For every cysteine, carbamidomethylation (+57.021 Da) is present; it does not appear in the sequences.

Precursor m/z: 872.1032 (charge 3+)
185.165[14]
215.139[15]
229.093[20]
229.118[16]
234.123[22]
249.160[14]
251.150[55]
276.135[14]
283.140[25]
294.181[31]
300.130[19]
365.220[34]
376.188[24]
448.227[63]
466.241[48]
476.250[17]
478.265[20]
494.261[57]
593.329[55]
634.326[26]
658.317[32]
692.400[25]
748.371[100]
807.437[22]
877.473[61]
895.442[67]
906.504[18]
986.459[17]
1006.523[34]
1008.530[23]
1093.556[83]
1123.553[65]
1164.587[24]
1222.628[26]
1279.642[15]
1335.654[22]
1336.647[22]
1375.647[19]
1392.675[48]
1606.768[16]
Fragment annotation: 294.18 y2 +FK | 365.22 y3 +A | 494.26 y4 +E | 593.33 y5 +V | 692.40 y6 +V | 877.47 y8 +GQ | 1006.52 y9 +E | 1093.56 y10 +S | 1164.59 y11 +A | 1335.65 y13 +GN | 1392.68 y14 +G | 1606.77 y16 +DV | 251.15 b2 +LH | 466.24 b5 +GGT | 634.33 b7 +PA | 748.37 b8 +N | 895.44 b9 +F | 448.23 b9++ | 1008.53 b10 +L | 1123.55 b11 +D | 1222.63 b12 +V | 1279.64 b13 +G | 476.25 y4-H2O | 1375.65 y14-NH3 | 229.09 int. GGN | 229.12 int. LD | 283.14 int. PAN | 300.13 int. GGNA | 376.19 int. FLD | 658.32 int. PANFLD | 1336.65 y13 M+1
What it could be: {"LHGGTPANFLDVGGNASEGQVVEAFK": "99%"}
Mods: none
Elemental formula: C115H176N32O38
Precursor error: +2.1 ppm
Matched intensity: 88%
Backbone bonds with an ion: 18 of 25
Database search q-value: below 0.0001
Source protein: Succinate--CoA ligase [ADP-forming] subunit beta, mitochondrial (LOC100790952, I1LYN0)
Position in protein: 313-338
Species: Glycine max
Residues whose order the peaks leave open: L1-H2, G3-T5, P6-A7, G14-N15, G19-Q20, F25-K26

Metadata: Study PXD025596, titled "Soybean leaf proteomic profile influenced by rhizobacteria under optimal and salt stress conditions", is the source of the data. The sample material stems from Glycine max. Experimental condition: material: leaf; setting: growth chamber, vermiculite; time: 28 days after planting. The digesting enzyme was trypsin. For these measurements the instrument was Q Exactive HF.